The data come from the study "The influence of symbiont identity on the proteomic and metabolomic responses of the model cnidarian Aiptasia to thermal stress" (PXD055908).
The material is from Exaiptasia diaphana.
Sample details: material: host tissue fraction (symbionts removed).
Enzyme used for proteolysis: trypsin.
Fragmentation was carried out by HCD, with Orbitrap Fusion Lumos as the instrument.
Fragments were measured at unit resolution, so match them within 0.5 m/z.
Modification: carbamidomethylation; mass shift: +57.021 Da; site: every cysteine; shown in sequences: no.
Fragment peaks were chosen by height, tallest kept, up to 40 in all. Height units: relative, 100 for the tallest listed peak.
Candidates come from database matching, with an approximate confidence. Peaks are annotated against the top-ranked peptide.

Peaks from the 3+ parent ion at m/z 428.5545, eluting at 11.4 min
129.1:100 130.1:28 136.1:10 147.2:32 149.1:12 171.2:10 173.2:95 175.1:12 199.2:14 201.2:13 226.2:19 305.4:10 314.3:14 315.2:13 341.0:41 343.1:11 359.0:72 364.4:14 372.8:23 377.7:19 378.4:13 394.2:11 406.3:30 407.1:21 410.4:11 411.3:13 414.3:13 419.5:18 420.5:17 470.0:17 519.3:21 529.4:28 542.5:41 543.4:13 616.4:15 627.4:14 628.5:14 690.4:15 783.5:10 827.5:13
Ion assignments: 147.2 y1; 305.4 y3; 406.3 y4; 690.4 y6; 827.5 y7; 414.3 y7^2; 343.1 y9^3; 542.5 y10^2; 201.2 b2; 129.1 y1-H2O; 173.2 a2
Potential peptides:
  TVGAQHFHTSAK (0.99)
PTMs: none
Theoretical neutral mass: 1282.6418 Da
Explained intensity: 41%
Protein match: Ras-related protein Rab-21 (A0A913XE40)
Residues the ladder does not order: T1-V2, A4-Q5, F7-H8, S10-A11